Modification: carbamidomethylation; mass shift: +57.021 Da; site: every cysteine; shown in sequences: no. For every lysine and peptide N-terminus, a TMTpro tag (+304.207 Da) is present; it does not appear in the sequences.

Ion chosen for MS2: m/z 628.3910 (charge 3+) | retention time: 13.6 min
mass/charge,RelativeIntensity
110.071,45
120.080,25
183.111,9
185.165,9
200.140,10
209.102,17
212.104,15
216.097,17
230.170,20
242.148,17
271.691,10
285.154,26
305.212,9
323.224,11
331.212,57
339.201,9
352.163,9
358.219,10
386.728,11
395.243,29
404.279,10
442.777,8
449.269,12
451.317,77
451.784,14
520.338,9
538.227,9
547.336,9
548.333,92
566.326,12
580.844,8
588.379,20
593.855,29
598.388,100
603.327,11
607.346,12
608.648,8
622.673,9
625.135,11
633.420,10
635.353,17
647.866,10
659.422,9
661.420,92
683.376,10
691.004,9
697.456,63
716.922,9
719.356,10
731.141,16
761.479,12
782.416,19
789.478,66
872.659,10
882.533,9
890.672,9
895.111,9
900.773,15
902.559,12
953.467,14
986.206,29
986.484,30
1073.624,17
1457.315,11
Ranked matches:
  SGVLQLGNIVFK - 0.99
Modifications: only the fixed ones
Theoretical neutral mass: 1882.1537 Da
Intensity explained: 47%
Bonds covered: 9 of 11
Organism: Homo sapiens
Measured neutral mass: 1882.151 Da
Order not fixed by the main ion series: S1-G2, G7-N8
Assignments:
  451.317 y1
  598.388 y2
  697.456 y3
  449.269 b2
  548.333 b3
  661.420 b4
  789.478 b5
  902.559 b6
  1073.624 b8
  520.338 a3
  761.479 a5
  242.148 int LQ
  285.154 int LGN
  120.080 immonium F
  305.212 intact tag

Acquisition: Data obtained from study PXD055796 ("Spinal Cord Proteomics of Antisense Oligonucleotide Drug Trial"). Organism(s): Homo sapiens. Sample details: run type: fraction series; material: spinal cord tissue; extract: high-pH reversed-phase peptide fraction; fraction: 43. Enzyme: trypsin. Acquisition: HCD on Orbitrap Astral.